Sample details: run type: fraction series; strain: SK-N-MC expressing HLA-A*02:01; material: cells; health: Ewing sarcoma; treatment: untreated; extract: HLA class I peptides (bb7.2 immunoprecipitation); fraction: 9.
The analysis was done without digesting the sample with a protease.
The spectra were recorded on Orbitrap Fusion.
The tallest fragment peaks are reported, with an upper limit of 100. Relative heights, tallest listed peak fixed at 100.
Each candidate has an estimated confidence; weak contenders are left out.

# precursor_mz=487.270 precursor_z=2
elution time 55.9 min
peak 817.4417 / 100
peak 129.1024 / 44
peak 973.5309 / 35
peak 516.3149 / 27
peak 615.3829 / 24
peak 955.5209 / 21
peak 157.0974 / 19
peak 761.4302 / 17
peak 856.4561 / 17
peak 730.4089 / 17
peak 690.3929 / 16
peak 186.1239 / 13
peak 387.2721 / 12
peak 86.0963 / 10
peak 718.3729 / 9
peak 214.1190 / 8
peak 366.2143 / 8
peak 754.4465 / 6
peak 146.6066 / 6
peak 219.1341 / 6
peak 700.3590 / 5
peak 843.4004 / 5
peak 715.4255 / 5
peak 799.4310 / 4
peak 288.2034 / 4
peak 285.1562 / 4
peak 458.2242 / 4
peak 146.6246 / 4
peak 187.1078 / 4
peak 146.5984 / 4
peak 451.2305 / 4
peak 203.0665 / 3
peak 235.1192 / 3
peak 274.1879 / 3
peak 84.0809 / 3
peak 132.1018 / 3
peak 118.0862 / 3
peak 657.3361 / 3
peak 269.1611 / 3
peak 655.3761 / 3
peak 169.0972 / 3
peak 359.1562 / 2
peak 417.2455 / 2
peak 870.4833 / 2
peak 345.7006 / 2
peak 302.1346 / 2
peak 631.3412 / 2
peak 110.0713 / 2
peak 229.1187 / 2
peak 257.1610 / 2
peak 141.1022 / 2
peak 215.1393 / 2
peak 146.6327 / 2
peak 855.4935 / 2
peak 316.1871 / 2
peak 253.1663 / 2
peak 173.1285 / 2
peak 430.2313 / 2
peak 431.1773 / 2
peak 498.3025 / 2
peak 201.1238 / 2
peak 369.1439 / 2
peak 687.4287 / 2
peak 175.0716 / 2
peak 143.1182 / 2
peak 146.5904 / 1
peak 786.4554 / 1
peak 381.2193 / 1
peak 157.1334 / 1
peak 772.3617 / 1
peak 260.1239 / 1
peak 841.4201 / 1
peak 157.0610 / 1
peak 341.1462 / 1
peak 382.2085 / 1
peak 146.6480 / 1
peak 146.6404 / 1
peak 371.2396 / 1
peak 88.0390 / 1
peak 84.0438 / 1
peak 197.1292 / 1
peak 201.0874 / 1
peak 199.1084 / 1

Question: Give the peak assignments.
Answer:
118.09 y1
274.19 y2
387.27 y3
516.31 y4
615.38 y5
730.41 y6
817.44 y7
157.10 b2
359.16 b4
458.22 b5
700.36 b7
856.46 b8
257.16 y2-NH3
498.30 y4-H2O
799.43 y7-H2O
341.15 b4-H2O
129.10 a2
430.23 a5
973.53 parent
169.10 VS-H2O internal
175.07 SD-CO internal
187.11 VS internal
201.12 VE-CO internal
203.07 SD internal
229.12 VE internal
302.13 VSD internal
431.18 SDVE internal
84.04 imm(E-H2O)
86.10 imm(L/I)
88.04 imm(D)

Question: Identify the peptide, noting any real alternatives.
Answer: {"GVSDVELRV": 0.99}

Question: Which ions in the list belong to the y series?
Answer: y1, y2, y3, y4, y5, y6 and y7.